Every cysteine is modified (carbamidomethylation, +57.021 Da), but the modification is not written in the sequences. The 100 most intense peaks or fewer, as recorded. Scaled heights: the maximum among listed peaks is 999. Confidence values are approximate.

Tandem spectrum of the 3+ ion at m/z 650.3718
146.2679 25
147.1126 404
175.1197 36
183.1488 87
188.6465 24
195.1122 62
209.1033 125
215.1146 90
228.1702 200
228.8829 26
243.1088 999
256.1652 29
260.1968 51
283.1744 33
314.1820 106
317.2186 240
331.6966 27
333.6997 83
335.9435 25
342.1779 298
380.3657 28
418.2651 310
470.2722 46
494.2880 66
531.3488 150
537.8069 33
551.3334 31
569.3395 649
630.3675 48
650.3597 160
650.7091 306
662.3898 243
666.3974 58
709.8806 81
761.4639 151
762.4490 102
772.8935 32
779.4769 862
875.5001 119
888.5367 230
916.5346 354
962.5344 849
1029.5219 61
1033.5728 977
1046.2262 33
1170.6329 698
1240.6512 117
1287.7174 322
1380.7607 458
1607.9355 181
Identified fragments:
ion	m/z
y1	147.1126
HA internal	209.1033
a3	215.1146
VK internal	228.1702
b3	243.1088
y2	260.1968
a4	314.1820
y3	317.2186
y6++	331.6966
b7++	333.6997
b4	342.1779
y4	418.2651
b5	470.2722
b10++	494.2880
y5	531.3488
b11++	537.8069
b6-H2O	551.3334
b6	569.3395
y6	662.3898
b7	666.3974
b14++	709.8806
y7	761.4639
b8-NH3	762.4490
b8	779.4769
y8	875.5001
a9	888.5367
b9	916.5346
y9	962.5344
y10	1033.5728
y11	1170.6329
b13	1287.7174
y13	1380.7607
y15	1607.9355
Proposed sequence: GGQVKVPIHASNVMITGLK
Chance of being right: 0.99
Modified residues: none
Calculated monoisotopic mass: 1948.0928 Da
Precursor mass error: +0.4 ppm
Matched intensity: 89%
Backbone bonds with an ion: 16 of 18
Organism: Nitrososphaera viennensis
Order not shown by the fragments: G1-Q3

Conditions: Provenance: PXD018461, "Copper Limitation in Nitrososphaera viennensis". The sample was prepared from Nitrososphaera viennensis EN76. The digest was prepared with trypsin. Analysis was carried out on Q Exactive Plus. Where isotope peaks gave a fragment's charge, it was converted to its singly charged m/z.